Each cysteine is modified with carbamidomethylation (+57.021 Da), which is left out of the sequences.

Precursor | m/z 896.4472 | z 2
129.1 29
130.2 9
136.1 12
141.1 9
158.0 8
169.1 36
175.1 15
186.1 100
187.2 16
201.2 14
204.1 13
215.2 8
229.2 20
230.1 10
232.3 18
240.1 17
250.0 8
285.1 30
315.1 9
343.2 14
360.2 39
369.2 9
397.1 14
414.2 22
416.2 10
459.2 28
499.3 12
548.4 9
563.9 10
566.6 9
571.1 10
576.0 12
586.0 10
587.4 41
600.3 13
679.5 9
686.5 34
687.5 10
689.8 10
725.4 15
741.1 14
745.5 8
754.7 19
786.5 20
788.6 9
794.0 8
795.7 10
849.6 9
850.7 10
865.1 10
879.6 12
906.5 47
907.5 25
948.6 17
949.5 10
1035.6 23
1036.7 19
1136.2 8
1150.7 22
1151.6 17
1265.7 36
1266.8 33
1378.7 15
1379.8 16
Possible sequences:
1) GQVELDDEGYVKVQGR [99%]
Mods: none | Molecular formula: C76H122N22O28 | Matched intensity: 65% | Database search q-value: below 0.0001 | Species: Mycolicibacterium smegmatis
Marked peaks: {"175.1": "y1", "232.3": "y2", "360.2": "y3", "459.2": "y4", "587.4": "y5", "686.5": "y6", "849.6": "y7", "906.5": "y8", "1035.6": "y9", "1150.7": "y10", "576.0": "y10++", "1265.7": "y11", "1378.7": "y12", "689.8": "y12++", "754.7": "y13++", "186.1": "b2", "285.1": "b3", "414.2": "b4", "215.2": "y2-NH3", "343.2": "y3-NH3", "169.1": "b2-NH3", "397.1": "b4-NH3", "499.3": "a5", "136.1": "immonium Y", "687.5": "y6 13C", "907.5": "y8 13C", "1036.7": "y9 13C", "1151.6": "y10 13C", "1266.8": "y11 13C", "1379.8": "y12 13C"}

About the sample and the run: Species of origin: Mycolicibacterium smegmatis. Conditions of this sample: material: whole cells; medium: Middlebrook 7H9; time: mid-exponential phase (OD600 0.8); genotype: wild type. Digestion enzyme: trypsin. The experiment used Orbitrap Fusion as its mass spectrometer. Fragment masses are of low resolution, good to about 0.5 m/z.